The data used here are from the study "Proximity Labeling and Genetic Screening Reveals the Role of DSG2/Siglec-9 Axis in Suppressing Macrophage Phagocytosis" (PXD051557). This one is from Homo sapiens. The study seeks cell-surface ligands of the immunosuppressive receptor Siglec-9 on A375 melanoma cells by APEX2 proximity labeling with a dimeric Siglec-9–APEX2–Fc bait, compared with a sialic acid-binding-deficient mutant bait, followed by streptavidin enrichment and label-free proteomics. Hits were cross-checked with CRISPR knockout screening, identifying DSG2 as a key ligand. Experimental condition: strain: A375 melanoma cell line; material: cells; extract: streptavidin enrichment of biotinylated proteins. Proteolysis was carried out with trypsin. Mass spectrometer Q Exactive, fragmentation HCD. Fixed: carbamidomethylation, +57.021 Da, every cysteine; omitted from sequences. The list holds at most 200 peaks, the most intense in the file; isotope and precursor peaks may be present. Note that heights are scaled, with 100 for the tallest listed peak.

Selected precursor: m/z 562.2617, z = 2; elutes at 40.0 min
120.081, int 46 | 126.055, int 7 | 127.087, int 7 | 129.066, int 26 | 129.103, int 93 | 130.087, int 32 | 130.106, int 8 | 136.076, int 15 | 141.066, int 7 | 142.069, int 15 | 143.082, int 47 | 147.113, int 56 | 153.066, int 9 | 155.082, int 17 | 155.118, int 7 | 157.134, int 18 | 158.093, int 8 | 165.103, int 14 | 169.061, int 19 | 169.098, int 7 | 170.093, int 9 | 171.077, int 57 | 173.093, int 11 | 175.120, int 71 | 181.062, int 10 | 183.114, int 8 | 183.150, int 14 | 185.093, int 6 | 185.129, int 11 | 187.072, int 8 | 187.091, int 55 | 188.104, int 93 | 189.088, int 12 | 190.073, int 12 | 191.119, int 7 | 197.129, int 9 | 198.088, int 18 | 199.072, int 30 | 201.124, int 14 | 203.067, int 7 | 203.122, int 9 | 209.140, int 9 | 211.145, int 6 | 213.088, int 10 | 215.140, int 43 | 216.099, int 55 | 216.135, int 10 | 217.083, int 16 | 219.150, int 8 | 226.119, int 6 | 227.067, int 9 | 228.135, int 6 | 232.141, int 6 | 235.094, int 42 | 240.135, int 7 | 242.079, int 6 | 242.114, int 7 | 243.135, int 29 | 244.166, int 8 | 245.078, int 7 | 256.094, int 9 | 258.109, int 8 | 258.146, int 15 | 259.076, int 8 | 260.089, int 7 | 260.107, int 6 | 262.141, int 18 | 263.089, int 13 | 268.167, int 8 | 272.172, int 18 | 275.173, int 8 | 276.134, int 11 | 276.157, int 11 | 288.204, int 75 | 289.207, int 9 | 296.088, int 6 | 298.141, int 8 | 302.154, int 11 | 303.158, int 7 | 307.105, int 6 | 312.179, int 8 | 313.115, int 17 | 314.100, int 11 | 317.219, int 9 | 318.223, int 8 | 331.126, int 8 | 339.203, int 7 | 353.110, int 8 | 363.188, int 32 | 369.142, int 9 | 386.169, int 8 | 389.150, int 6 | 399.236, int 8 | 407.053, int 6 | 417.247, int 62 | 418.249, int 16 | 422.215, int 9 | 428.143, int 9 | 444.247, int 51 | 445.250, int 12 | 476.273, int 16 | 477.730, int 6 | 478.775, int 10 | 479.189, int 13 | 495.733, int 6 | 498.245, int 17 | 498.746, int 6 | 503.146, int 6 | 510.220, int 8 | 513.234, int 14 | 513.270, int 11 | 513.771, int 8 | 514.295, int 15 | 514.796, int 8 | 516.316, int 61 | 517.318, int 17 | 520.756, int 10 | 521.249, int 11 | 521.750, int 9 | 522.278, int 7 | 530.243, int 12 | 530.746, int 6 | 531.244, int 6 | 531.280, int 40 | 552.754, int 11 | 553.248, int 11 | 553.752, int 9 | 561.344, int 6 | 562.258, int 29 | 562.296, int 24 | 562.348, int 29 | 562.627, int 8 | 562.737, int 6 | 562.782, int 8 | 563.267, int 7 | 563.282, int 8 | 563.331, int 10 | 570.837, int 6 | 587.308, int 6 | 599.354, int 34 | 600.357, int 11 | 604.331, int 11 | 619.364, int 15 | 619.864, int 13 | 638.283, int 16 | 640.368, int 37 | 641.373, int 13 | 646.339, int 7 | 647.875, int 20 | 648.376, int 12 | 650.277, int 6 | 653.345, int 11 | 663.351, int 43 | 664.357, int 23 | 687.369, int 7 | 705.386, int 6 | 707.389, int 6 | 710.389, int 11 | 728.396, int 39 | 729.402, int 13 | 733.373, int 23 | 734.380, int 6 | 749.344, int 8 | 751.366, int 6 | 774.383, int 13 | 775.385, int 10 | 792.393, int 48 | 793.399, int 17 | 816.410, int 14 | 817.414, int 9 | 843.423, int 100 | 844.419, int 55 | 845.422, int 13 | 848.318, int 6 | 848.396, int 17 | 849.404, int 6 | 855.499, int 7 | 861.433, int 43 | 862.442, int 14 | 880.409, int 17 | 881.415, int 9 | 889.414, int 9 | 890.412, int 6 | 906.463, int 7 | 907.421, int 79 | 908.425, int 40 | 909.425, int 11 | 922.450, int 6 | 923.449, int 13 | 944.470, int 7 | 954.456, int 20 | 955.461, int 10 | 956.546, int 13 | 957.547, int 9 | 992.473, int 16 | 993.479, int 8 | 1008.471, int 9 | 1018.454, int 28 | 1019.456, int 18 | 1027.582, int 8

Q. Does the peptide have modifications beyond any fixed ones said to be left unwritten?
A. No modification to report.

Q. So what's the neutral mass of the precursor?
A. 1122.509 Da. Working: subtract the proton mass 1.00728 from the m/z, then multiply by 2.

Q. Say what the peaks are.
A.
147.113  y1
262.141  y2
363.188  y3
476.273  y4
604.331  y5
733.373  y6
861.433  y7
992.473  y8
263.089  b2
129.103  y1-H2O
130.087  y1-NH3
587.308  y5-NH3
843.423  y7-H2O
422.215  y7-H2O++
245.078  b2-H2O
235.094  a2
562.258  p++
130.106  y1-H2O iso1
734.380  y6 iso1
844.419  y7-H2O iso1
845.422  y7-H2O iso2
862.442  y7 iso1
993.479  y8 iso1

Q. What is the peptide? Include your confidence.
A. MMQEQITDK
Certainty: 0.99
Probably co-isolated: NTDEM(ox)VELR/2 at m/z 561.76, with y1 175.120, b2 216.099, y2 288.204, b3 331.126, y3 417.247, y4 516.316, y5 663.351, y6 792.393, y7 907.421, y8 1008.471